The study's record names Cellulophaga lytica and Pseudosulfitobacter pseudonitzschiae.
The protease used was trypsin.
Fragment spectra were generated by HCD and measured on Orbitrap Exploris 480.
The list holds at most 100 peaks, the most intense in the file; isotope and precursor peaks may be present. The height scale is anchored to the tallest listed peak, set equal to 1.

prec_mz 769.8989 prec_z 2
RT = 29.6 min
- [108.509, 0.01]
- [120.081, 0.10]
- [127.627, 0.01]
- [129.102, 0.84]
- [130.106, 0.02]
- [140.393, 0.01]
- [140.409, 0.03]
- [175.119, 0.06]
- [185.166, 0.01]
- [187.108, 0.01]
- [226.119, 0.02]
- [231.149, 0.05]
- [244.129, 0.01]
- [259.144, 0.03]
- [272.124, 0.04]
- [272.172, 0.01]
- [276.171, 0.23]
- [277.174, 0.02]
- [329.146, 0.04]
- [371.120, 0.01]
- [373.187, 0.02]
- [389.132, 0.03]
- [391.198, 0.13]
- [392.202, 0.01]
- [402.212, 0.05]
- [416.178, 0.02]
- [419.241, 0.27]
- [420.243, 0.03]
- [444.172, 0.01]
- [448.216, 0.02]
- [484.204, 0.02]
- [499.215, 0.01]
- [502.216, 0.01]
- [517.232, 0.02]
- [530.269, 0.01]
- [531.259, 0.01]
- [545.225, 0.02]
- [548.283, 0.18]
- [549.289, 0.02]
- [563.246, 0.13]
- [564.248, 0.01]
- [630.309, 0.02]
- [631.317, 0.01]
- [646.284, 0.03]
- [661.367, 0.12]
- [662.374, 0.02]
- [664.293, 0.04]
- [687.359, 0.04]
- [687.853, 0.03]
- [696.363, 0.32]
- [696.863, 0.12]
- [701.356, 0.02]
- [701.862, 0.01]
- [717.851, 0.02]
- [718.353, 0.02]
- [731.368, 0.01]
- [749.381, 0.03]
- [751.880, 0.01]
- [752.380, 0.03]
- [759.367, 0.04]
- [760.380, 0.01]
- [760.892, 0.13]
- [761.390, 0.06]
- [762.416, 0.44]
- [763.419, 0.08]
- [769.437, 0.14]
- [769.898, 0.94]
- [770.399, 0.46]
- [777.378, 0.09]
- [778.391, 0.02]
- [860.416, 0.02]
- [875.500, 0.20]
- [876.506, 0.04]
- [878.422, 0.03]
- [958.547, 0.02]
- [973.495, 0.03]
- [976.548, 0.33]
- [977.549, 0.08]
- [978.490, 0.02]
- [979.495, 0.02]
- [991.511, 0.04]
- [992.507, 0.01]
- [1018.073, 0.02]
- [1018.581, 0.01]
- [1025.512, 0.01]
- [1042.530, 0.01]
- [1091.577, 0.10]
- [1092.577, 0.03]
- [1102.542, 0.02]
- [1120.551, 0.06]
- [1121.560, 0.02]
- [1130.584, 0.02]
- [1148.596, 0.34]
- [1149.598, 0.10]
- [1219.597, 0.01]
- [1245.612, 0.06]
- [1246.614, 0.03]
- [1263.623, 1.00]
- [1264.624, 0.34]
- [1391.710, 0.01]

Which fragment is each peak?
175.119 y_1 +R
419.241 y_3 +PF
548.283 y_4 +E
661.367 y_5 +I
762.416 y_6 +T
875.500 y_7 +I
976.548 y_8 +T
1091.577 y_9 +D
1148.596 y_10 +G
1263.623 y_11 +D
1391.710 y_12 +K
696.363 y_12^2
276.171 b_2 +FK
391.198 b_3 +D
448.216 b_4 +G
563.246 b_5 +D
664.293 b_6 +T
777.378 b_7 +I
878.422 b_8 +T
991.511 b_9 +I
1120.551 b_10 +E
402.212 y_3-NH3
530.269 y_4-H2O
531.259 y_4-NH3
1130.584 y_10-H2O
1245.612 y_11-H2O
687.359 y_12-H2O^2
259.144 b_2-NH3
373.187 b_3-H2O
646.284 b_6-H2O
759.367 b_7-H2O
860.416 b_8-H2O
973.495 b_9-H2O
1102.542 b_10-H2O
749.381 a_7
760.892 p-H2O^2
769.898 p^2
244.129 int(KD)
389.132 int(DGDT)
416.178 int(KDGD)
120.081 F immonium
277.174 b_2 13C
392.202 b_3 13C
420.243 y_3 13C
549.289 y_4 13C
564.248 b_5 13C
662.374 y_5 13C
696.863 y_12^2 13C
761.390 p-H2O^2 13C
763.419 y_6 13C
770.399 p^2 13C
876.506 y_7 13C
977.549 y_8 13C
992.507 b_9 13C
1092.577 y_9 13C
1121.560 b_10 13C
1149.598 y_10 13C
1246.614 y_11-H2O 13C
1264.624 y_11 13C

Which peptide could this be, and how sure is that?
  FKDGDTITIEPFR, probability 99%

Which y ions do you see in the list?
y1, y3, y4, y5, y6, y7, y8, y9, y10, y11 and y12.

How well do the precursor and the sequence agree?
Expected m/z 769.8961; deviation +3.6 ppm.